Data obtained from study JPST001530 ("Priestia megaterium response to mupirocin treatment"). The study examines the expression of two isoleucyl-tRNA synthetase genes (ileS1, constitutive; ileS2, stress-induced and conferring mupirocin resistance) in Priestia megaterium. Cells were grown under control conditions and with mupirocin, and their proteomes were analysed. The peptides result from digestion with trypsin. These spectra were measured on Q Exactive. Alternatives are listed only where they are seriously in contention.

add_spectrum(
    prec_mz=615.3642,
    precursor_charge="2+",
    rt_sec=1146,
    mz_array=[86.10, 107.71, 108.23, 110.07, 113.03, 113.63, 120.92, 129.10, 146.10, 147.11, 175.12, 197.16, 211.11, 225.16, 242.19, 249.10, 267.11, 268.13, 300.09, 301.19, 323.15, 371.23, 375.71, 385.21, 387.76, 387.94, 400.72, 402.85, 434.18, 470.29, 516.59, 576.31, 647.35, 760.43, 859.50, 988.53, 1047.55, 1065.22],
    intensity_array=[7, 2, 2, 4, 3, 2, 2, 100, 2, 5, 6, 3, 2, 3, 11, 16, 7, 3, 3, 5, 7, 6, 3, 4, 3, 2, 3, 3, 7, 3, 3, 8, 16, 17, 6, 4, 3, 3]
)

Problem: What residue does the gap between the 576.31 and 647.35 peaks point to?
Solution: gap=71.04; residue=alanine (A); residue mass=71.04

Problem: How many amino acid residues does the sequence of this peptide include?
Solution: Length: 11 residues.

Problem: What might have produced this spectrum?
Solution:
1. LKEVIATAQTR: 99%

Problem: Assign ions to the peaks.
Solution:
mz,ion
760.43,y7
647.35,y6
242.19,b2
576.31,y5
86.10,immonium L/I
371.23,b3
859.50,y8
175.12,y1
988.53,y9
470.29,b4
225.16,b2-NH3

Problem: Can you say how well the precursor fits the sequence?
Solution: The computed m/z is 615.3642; the error is therefore -0.1 ppm.

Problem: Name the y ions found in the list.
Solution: y1, y5, y6, y7, y8 and y9.